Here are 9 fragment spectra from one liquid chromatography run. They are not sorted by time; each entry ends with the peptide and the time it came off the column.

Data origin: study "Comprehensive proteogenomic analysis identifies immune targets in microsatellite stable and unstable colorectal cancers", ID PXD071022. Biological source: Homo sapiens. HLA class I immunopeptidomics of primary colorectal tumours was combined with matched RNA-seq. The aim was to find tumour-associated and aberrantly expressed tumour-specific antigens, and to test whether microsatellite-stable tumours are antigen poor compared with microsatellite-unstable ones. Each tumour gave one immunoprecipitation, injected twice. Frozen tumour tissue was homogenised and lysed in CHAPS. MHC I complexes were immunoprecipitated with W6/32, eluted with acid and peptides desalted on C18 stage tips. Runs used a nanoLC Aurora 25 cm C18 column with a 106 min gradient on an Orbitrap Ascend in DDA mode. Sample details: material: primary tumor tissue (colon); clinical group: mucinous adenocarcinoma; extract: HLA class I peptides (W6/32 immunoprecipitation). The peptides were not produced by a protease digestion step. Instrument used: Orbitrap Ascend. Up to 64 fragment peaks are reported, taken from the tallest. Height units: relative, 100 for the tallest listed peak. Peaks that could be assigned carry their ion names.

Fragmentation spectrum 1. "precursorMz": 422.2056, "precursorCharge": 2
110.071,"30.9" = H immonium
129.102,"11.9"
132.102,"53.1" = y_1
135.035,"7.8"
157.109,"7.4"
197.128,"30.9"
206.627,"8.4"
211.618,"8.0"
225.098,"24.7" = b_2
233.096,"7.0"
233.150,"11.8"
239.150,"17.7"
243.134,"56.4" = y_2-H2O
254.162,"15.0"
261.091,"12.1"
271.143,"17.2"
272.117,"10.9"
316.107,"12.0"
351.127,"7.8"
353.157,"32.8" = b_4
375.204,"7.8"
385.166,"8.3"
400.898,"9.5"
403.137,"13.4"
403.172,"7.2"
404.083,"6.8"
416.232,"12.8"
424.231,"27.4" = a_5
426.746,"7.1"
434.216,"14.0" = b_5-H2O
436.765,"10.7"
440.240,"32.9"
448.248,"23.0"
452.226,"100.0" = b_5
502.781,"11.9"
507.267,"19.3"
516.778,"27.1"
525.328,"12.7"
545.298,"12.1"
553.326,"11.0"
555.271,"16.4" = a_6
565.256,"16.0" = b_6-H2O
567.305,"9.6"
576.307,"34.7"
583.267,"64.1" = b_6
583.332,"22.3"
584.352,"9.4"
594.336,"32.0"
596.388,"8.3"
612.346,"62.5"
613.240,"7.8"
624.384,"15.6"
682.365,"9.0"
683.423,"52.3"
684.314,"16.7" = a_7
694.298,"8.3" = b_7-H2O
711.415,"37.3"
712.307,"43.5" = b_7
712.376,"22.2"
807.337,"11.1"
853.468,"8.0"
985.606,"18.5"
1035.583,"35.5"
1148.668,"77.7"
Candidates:
1) HSGAVMEL [0.98]
Probably co-isolated: RPWLEGRHTL, charge 3, m/z 422.24; its peaks: 233.15 -> y_2, 254.16 -> b_2, 440.24 -> b_3, 553.33 -> b_4, 583.33 -> y_5, 682.37 -> b_5, 712.38 -> y_6
RT: 55.1 min

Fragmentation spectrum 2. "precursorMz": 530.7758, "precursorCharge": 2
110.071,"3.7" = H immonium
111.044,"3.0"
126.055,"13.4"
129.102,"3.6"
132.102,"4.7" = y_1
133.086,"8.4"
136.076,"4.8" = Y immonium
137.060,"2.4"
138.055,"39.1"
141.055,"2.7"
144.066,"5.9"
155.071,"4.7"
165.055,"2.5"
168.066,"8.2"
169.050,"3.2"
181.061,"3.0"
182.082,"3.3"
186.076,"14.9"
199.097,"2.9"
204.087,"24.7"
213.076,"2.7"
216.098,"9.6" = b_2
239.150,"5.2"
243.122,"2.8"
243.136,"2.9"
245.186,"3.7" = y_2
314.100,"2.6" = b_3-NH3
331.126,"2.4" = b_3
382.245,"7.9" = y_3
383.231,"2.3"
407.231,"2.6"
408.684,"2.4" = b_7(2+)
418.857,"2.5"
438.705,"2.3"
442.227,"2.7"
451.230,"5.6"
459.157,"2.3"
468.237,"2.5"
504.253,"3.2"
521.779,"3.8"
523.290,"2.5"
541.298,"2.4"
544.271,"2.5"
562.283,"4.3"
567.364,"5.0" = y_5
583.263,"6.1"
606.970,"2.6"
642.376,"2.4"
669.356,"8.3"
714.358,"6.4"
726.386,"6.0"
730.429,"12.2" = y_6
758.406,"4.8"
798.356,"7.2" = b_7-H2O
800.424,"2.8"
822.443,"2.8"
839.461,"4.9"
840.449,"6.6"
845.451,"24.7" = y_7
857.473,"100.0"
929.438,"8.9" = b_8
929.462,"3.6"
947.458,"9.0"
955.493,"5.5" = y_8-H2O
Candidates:
1) SQDYGKHLL [0.99]
RT: 45.7 min

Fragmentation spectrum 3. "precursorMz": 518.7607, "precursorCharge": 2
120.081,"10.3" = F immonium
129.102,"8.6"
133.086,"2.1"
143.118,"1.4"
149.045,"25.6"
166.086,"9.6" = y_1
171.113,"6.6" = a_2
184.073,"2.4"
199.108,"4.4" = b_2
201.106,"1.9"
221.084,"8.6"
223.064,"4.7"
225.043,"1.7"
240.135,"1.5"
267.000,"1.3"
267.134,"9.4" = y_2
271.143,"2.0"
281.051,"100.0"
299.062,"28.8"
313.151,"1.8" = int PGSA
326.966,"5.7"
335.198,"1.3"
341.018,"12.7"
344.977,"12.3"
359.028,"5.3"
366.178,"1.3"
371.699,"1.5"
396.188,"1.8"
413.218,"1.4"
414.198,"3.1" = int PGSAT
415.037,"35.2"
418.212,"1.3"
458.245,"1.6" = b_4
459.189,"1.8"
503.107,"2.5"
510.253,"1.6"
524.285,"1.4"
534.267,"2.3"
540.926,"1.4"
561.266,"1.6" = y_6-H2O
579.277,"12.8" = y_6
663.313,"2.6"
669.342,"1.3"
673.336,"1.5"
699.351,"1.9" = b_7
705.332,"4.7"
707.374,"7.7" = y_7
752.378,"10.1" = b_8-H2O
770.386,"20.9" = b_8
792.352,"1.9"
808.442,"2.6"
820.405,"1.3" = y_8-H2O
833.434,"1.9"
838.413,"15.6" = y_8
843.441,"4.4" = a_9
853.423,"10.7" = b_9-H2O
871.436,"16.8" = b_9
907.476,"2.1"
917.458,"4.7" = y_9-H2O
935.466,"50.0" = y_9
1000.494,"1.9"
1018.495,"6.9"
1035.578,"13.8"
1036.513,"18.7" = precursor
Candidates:
1) TPMKPGSATF [0.99]
RT: 47.8 min

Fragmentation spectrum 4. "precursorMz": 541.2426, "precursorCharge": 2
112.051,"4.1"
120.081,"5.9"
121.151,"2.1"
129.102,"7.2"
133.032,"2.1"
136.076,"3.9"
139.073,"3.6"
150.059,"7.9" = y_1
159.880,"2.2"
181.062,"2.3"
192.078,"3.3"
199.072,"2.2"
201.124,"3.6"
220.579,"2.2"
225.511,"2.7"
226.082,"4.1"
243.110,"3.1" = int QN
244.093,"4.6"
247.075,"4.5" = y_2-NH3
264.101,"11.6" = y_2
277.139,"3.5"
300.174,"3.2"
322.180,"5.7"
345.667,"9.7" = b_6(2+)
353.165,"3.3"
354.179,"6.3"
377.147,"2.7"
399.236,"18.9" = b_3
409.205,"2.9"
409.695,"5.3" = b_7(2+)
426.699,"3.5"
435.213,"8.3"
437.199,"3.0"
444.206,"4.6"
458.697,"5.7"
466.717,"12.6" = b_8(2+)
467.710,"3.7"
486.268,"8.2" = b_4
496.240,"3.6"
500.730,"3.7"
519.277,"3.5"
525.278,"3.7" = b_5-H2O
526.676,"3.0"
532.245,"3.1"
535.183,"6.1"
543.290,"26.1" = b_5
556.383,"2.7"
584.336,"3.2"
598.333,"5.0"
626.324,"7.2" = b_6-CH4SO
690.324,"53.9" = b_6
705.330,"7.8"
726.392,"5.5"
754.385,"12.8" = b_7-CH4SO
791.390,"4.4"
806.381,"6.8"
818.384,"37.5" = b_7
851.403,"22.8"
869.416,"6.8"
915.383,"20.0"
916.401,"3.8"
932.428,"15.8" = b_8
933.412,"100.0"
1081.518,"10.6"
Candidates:
1) RLESGM[Oxidation]QNM [0.99]
RT: 22.8 min

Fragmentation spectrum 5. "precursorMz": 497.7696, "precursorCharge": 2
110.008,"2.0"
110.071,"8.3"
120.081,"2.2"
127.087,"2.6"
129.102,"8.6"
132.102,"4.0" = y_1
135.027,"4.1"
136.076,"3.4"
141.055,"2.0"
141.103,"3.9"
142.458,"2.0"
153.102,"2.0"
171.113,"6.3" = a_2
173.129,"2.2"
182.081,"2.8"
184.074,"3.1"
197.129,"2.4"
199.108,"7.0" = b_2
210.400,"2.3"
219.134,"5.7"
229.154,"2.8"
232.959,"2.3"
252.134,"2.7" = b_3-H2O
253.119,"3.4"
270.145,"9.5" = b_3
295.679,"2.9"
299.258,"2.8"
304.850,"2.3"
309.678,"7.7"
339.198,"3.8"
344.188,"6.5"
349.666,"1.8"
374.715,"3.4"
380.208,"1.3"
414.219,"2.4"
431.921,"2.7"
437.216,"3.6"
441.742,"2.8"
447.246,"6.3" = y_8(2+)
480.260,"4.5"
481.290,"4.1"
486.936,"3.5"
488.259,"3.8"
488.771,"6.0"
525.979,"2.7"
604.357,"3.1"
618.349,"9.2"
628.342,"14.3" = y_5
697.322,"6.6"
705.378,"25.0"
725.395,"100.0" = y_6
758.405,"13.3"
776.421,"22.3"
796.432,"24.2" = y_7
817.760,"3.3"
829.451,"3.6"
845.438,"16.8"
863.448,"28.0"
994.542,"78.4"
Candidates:
1) TPAPPQRDL [0.99]
RT: 36.2 min

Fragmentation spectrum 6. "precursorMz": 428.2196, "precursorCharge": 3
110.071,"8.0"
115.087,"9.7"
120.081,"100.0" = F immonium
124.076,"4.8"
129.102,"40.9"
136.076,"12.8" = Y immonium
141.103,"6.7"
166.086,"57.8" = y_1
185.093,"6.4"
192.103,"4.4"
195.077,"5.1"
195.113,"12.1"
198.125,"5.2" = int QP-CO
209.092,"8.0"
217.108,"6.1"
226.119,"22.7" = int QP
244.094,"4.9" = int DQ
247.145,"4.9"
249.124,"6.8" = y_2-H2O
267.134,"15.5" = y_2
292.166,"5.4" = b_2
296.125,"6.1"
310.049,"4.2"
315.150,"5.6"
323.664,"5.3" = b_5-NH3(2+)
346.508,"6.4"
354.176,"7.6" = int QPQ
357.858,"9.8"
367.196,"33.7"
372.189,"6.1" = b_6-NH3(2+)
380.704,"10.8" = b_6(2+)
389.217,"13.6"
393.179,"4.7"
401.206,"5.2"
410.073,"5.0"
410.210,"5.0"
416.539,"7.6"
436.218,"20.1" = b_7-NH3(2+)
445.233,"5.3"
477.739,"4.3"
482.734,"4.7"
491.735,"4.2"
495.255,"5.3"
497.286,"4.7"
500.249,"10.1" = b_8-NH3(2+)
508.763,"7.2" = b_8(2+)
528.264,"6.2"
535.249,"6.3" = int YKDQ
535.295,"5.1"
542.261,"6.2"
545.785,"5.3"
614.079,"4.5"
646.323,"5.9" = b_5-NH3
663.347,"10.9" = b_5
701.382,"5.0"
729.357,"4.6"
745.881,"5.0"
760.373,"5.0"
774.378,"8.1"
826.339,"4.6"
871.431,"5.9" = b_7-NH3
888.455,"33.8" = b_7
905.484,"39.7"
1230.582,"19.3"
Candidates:
1) KYKDQPQQTF [0.99]
RT: 31.8 min

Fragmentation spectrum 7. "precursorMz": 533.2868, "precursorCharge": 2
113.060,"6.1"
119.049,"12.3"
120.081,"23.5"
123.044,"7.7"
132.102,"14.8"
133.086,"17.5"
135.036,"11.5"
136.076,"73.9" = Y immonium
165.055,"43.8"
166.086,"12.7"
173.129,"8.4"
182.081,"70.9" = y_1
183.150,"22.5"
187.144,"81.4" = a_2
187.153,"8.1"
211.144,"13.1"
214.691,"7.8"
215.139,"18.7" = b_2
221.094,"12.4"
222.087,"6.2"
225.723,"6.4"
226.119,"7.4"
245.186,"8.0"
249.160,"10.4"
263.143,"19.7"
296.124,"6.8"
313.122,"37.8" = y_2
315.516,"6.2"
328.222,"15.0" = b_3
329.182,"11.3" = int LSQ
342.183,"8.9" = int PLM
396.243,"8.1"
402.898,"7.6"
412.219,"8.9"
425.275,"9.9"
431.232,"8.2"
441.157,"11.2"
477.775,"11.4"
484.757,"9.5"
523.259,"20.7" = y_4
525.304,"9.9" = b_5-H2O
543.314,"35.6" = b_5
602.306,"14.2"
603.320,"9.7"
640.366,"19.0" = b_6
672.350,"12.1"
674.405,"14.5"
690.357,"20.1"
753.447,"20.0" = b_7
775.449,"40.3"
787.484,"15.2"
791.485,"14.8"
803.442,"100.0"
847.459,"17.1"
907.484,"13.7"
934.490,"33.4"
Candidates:
1) TILSQPLMY [0.99]
RT: 98.3 min

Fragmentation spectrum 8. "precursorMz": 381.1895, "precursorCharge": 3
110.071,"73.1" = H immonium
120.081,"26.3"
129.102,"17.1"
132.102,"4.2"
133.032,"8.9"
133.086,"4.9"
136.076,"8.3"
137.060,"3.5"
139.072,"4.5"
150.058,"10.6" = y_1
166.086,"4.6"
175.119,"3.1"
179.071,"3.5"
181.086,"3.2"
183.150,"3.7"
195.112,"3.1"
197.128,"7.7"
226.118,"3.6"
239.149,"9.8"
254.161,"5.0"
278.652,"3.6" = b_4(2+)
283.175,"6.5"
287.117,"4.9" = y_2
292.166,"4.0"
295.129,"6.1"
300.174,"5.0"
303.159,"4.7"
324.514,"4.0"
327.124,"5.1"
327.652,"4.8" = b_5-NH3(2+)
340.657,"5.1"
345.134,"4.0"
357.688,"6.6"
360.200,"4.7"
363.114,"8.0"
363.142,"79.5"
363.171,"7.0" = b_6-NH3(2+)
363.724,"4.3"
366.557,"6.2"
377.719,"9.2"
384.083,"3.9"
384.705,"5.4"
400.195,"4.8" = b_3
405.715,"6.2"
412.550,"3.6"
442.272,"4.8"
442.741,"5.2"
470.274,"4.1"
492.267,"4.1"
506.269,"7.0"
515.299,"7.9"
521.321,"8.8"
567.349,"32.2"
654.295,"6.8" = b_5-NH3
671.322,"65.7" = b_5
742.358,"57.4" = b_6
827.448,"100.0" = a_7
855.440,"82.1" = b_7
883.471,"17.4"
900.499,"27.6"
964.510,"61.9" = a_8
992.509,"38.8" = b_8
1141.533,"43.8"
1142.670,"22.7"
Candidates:
1) RQDRDALHM [0.99]
RT: 28.5 min

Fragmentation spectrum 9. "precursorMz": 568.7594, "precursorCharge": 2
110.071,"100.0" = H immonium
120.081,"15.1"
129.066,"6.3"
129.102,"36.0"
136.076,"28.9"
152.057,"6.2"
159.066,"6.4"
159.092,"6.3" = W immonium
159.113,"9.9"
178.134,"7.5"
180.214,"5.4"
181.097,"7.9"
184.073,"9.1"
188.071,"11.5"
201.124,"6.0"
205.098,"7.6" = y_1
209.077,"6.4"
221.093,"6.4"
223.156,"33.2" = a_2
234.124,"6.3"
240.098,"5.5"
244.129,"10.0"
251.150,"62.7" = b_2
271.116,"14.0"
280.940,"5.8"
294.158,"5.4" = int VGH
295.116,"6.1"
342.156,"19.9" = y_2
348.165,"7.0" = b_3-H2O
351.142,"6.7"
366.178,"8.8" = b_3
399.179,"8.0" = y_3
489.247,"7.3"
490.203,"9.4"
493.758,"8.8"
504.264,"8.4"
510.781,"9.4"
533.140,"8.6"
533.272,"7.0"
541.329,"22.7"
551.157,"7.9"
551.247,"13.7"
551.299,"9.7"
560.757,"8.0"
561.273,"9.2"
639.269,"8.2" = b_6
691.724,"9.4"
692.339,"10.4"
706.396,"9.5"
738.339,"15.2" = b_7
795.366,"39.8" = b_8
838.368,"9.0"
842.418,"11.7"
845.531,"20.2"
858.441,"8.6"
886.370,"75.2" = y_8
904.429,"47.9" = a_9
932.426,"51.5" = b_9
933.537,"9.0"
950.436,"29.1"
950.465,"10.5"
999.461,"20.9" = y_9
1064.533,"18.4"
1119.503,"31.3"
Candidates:
1) HLDGSEVGHW [0.99]
RT: 53.4 min